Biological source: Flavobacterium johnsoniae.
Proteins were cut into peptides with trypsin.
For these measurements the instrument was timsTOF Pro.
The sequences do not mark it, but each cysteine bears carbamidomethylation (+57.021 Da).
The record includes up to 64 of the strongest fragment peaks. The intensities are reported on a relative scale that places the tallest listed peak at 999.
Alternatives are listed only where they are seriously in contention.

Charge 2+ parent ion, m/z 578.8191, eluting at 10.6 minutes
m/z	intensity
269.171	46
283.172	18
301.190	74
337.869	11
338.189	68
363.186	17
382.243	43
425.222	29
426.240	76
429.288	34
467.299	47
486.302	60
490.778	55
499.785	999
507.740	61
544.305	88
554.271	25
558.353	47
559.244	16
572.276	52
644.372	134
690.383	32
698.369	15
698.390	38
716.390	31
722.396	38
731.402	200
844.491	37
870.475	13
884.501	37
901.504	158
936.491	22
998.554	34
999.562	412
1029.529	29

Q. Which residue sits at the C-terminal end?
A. Lysine, K.

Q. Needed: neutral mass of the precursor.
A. Multiplying (m/z − 1.00728) by 2 gives a neutral mass of 1155.624 Da.

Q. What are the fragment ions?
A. 301.190 y3, 426.240 b5, 429.288 y4, 486.302 y5, 490.778 y11-H2O 2+, 499.785 y11 2+, 644.372 y7, 731.402 y8, 844.491 y9, 884.501 y10-NH3, 901.504 y10, 936.491 b11-NH3, 998.554 y11

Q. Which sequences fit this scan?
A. SAPGLSSAGKPGK [99%]